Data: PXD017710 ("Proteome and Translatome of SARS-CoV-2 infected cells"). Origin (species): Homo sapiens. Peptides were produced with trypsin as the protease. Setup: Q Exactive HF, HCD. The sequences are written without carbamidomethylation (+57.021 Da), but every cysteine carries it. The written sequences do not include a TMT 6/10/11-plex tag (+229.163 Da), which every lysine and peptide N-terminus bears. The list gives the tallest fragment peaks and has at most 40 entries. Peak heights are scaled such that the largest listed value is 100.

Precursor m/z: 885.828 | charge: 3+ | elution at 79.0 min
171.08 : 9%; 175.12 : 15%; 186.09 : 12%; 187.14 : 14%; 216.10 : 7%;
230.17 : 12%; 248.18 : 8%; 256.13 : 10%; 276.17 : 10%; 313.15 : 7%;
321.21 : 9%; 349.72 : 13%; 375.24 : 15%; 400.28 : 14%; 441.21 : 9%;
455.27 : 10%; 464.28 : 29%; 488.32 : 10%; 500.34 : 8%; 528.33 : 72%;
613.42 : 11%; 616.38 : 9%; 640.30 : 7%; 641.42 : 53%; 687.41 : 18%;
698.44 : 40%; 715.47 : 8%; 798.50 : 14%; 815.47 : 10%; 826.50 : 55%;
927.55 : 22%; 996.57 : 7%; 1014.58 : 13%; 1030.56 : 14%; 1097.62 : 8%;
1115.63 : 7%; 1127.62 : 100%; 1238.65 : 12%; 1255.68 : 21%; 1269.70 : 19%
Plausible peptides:
1) GLQLGQTSTATIQPSQQAQIVTR 0.99
Modifications: only the fixed ones | Share of listed intensity explained: 85% | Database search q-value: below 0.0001 | Protein match: TOX high mobility group box family member 4 (TOX4, O94842) | Protein positions: 399-421 | Neutral mass: 2654.462 Da | Stretches of unproven order: G1-L2, A10-I12, S15-Q16
Peaks accounted for: 175.12 -> y1 +R | 276.17 -> y2 +T | 375.24 -> y3 +V | 488.32 -> y4 +I | 616.38 -> y5 +Q | 687.41 -> y6 +A | 815.47 -> y7 +Q | 1030.56 -> y9 +SQ | 1127.62 -> y10 +P | 1255.68 -> y11 +Q | 400.28 -> b2 +GL | 528.33 -> b3 +Q | 641.42 -> b4 +L | 698.44 -> b5 +G | 826.50 -> b6 +Q | 927.55 -> b7 +T | 1014.58 -> b8 +S | 1115.63 -> b9 +T | 1238.65 -> y11-NH3 | 996.57 -> b8-H2O | 1097.62 -> b9-H2O | 1269.70 -> b11-H2O | 500.34 -> a3 | 613.42 -> a4 | 798.50 -> a6 | 186.09 -> internal GQ | 216.10 -> internal SQ | 313.15 -> internal QPS | 441.21 -> internal QPSQ | 640.30 -> internal PSQQAQ | 230.17 -> tag ion